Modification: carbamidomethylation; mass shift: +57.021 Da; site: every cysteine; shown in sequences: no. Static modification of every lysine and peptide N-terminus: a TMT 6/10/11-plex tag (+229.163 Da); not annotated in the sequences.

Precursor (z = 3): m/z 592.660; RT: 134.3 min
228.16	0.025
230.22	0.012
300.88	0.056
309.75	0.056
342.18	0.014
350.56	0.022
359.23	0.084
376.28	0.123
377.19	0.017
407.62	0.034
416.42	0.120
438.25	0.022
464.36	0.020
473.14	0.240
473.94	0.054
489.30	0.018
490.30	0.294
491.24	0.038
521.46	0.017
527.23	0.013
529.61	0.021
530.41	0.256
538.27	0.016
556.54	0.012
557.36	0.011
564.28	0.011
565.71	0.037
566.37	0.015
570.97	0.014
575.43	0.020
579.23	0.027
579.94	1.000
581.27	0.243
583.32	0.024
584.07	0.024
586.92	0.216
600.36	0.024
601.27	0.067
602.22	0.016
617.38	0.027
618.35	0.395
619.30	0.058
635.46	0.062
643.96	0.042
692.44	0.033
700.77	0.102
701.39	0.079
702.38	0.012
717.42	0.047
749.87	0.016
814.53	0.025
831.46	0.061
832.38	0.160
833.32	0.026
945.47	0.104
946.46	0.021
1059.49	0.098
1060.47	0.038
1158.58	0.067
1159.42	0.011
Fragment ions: {"376.28": "y1", "490.30": "y2", "618.35": "y3", "309.75": "y3^2", "717.42": "y4", "831.46": "y5", "416.42": "y5^2", "701.39": "b4", "832.38": "b5", "945.47": "b6", "1059.49": "b7", "530.41": "b7^2", "1158.58": "b8", "579.94": "b8^2", "643.96": "b9^2", "700.77": "b10^2", "600.36": "y3-H2O", "601.27": "y3-NH3", "359.23": "y1-NH3 or y4^2", "473.14": "b6^2 or y6^2", "586.92": "precursor-H2O^3", "377.19": "y1 13C", "491.24": "y2 13C", "602.22": "y3-NH3 13C", "619.30": "y3 13C", "702.38": "b4 13C", "833.32": "b5 13C", "946.46": "b6 13C", "1060.47": "b7 13C", "1159.42": "b8 13C"}
What it could be:
- VDEQMLNVQNK, 0.99
Mods: only the fixed ones | Cleavages seen: 7 of 10 | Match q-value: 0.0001 | Observed mass: 1774.958 Da | Cleavage: one end was not made by the enzyme

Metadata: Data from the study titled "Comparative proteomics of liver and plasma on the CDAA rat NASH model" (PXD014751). The sample under study is from Rattus norvegicus. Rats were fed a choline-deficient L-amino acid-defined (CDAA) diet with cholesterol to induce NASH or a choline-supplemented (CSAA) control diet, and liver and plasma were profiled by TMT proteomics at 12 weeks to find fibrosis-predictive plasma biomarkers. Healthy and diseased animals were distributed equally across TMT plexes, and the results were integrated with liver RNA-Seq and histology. Recorded for this sample: strain: Han Wistar (RjHan:WI); time: 12 weeks on diet; diet: CDAA and CSAA animals mixed in one TMT plex. Protein digestion was performed with trypsin. Instrument = Orbitrap Fusion Lumos; fragmentation = CID. Fragment masses are of low resolution, good to about 0.5 m/z.